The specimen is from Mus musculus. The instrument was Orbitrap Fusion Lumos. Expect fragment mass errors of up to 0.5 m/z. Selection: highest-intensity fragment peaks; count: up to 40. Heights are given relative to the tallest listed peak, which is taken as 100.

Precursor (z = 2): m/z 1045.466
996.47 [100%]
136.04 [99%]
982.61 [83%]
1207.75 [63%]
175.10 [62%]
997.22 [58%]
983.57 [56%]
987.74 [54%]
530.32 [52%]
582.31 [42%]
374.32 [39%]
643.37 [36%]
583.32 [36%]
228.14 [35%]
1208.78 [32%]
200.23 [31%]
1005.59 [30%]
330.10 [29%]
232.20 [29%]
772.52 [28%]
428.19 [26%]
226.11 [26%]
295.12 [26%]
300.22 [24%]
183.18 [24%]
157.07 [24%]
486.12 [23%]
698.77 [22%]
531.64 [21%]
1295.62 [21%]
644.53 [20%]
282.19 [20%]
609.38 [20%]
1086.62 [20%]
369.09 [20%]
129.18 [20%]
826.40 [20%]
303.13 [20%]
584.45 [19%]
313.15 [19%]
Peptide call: (+42.01)-MENS(+79.97)PDSPQPLELGVAAGR
Match probability: 0.90
Alternatives: (+42.01)-MENSPDS(+79.97)PQPLELGVAAGR, probability 0.05
These differ only in where the modification sits.
Calculated monoisotopic mass: 2088.9187 Da
Matched intensity: 45%
Backbone bonds with an ion: 8 of 18
From protein: Ubiquitin carboxyl-terminal hydrolase MINDY-2 (Mindy2, Q6PDI6)
Position in protein: 1-19
Taxon: Mus musculus
Precursor neutral mass: 2088.917 Da
Order taken from the database: M1-S7, P8-Q9, P10-L11, G14-V15
Marked peaks (top candidate): 157.07 y1-18, 175.10 y1, 232.20 y2, 303.13 b2 or y3, 374.32 y4, 486.12 b4-98, 530.32 y6, 643.37 y7, 772.52 y8, 982.61 y10, 983.57 y10 iso1, 996.47 precursor-98^2+, 1207.75 y12, 1208.78 y12 iso1